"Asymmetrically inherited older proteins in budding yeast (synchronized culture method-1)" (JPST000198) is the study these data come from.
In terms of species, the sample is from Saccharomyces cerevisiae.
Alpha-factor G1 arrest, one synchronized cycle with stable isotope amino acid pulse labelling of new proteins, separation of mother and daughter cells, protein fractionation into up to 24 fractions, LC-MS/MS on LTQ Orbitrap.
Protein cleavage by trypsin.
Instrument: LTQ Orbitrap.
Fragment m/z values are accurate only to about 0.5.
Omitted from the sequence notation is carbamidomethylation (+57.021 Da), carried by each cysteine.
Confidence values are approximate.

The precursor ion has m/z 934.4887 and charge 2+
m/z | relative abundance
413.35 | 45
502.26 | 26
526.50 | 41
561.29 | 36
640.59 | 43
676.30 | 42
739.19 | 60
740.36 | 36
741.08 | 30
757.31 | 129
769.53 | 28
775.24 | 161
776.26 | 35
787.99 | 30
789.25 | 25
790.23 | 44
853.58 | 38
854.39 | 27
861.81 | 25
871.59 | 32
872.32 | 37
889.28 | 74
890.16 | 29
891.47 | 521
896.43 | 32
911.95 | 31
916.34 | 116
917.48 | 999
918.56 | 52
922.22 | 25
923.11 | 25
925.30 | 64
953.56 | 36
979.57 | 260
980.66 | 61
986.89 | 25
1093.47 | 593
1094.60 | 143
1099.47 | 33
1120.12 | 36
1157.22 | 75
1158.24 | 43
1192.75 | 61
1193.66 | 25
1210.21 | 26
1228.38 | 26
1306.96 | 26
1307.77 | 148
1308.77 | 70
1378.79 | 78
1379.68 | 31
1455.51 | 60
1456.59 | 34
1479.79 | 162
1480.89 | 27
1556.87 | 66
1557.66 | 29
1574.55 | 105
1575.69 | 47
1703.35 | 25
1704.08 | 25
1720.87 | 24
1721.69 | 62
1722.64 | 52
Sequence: DSSVTADVNPIENILFK(+6)
Reliability: 99%
Mods: a heavy SILAC label on K17
Formula: C76[13C]6H132N20O29
Precursor mass error: -2.2 ppm
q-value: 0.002
Protein's organism: Saccharomyces cerevisiae
Stretches of unproven order: D1-V4, P10-I11, L15-K17
Peak identities: y3 at 413.35, y4 at 526.50, b6 at 561.29, b7 at 676.30, b8-H2O at 757.31, y6 at 769.53, b8 at 775.24, b8+i at 776.26, b9-NH3 at 872.32, b9 at 889.28, b9+i at 890.16, y8 at 979.57, y8+i at 980.66, y9 at 1093.47, y9+i at 1094.60, b11 at 1099.47, y10 at 1192.75, y10+i at 1193.66, b12 at 1228.38, y11 at 1307.77, y11+i at 1308.77, y12 at 1378.79, y12+i at 1379.68, b14 at 1455.51, b14+i at 1456.59, y13 at 1479.79, y13+i at 1480.89